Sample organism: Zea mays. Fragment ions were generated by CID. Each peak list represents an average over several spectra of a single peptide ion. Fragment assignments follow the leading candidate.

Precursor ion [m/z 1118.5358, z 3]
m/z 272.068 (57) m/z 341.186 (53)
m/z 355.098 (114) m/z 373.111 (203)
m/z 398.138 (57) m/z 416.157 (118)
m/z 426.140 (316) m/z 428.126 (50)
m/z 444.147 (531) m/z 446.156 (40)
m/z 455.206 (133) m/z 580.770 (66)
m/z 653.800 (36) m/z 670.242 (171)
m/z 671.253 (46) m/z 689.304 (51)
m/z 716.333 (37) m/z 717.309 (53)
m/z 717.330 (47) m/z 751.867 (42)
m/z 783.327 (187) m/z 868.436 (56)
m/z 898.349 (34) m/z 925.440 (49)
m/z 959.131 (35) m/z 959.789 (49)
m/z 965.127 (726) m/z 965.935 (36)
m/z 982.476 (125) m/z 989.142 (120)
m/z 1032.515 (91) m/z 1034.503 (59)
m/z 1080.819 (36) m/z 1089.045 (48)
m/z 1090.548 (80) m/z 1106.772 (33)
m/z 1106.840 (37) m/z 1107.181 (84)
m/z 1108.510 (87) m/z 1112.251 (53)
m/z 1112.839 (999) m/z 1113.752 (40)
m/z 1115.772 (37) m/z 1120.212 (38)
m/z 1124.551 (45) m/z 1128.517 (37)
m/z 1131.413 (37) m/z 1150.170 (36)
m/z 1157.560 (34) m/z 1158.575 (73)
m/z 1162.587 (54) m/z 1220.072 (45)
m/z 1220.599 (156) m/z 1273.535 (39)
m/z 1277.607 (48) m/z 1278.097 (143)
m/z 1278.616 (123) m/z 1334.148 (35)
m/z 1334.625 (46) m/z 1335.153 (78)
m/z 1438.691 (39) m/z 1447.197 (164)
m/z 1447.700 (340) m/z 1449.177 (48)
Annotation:
| m/z | ion |
|---|---|
| 272.068 | b2-NH3 |
| 373.111 | b3-NH3 |
| 416.157 | int(ASPC[+57.0215]) |
| 444.147 | b4-NH3 |
| 455.206 | int(PELD) |
| 580.770 | y11^2 |
| 670.242 | b6-NH3 |
| 671.253 | b6-NH3 iso1 |
| 716.333 | y7 |
| 717.309 | int(PELDDF) |
| 783.327 | b7-NH3 |
| 898.349 | b8-NH3 |
| 925.440 | y17^2 |
| 1032.515 | y19^2 |
| 1089.045 | y20^2 |
| 1112.839 | precursor-NH3^3 |
| 1162.587 | y21^2 |
| 1220.072 | y22^2 |
| 1273.535 | b11-NH3 |
| 1277.607 | y23^2 |
| 1334.148 | y24^2 |
| 1438.691 | y26-NH3^2 |
| 1447.197 | y26^2 |
| 1447.700 | y26^2 iso1 |
Best candidate: QC[+57.0215]TAPELDDFLTLDAYNLIVAHHPGASPC[+57.0215]K, 90%
Chemical formula: C147H225N39O47S2 | Calculated monoisotopic mass: 3352.5856 Da | Matched intensity: 51% | Source protein: Malate synthase, glyoxysomal (LIP, P49081) | Position in protein: 529-558 | Organism: Zea mays | Order taken from the database: Q1-A4, P5-E6, T12-L13, D14-I19, V20-H23, P24-K30